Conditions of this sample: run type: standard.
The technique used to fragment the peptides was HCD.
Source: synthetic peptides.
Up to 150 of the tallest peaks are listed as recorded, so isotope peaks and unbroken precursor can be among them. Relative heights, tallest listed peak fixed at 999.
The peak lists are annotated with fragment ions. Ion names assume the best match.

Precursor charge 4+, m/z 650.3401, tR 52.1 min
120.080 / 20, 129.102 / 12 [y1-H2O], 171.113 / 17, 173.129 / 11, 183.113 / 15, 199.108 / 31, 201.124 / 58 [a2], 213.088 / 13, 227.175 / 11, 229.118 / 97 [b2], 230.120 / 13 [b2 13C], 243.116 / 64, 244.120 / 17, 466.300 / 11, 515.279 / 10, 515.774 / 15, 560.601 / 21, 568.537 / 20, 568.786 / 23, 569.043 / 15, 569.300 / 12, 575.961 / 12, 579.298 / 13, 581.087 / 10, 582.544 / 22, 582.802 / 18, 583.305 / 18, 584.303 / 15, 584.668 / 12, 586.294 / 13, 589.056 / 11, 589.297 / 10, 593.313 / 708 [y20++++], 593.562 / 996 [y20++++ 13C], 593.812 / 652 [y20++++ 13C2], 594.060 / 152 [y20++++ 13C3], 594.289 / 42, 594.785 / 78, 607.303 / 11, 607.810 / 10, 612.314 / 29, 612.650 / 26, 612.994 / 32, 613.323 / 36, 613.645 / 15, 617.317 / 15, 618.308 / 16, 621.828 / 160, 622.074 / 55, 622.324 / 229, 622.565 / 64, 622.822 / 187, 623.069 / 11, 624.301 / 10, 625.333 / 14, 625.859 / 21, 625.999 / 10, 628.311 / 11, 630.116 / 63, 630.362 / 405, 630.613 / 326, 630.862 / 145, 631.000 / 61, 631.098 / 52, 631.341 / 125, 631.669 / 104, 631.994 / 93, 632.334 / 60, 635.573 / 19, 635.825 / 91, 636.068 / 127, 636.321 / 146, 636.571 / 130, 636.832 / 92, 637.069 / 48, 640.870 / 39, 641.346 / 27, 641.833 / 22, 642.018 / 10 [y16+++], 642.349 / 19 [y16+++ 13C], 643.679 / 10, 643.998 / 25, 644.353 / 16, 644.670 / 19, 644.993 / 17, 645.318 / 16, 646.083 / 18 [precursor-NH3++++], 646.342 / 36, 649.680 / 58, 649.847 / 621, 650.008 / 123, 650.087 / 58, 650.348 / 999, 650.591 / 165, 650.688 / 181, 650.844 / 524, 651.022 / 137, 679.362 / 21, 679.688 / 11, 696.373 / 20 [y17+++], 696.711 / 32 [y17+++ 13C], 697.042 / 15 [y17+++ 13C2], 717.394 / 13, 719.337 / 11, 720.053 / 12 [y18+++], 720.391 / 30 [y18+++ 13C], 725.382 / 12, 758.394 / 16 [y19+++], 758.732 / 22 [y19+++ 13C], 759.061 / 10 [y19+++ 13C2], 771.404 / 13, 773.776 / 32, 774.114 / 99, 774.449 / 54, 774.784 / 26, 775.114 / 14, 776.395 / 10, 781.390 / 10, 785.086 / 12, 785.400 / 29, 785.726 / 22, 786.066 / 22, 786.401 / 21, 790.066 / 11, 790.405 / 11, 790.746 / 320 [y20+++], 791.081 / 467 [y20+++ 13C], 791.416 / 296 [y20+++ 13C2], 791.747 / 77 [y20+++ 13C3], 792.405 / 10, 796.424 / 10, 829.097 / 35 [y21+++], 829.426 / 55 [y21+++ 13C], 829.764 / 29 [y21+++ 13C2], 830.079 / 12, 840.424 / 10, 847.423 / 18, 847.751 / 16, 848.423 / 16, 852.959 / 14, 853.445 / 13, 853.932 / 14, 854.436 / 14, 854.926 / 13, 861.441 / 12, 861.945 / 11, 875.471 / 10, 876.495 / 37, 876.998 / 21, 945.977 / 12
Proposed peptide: LDPDAYLLDLYRANPHGEWVLK
Reliability: 90%
Modified residues: none
Mass error: +1.3 ppm
Intensity explained: 36%
Observed mass: 2597.331 Da
Stretches of unproven order: L7-K22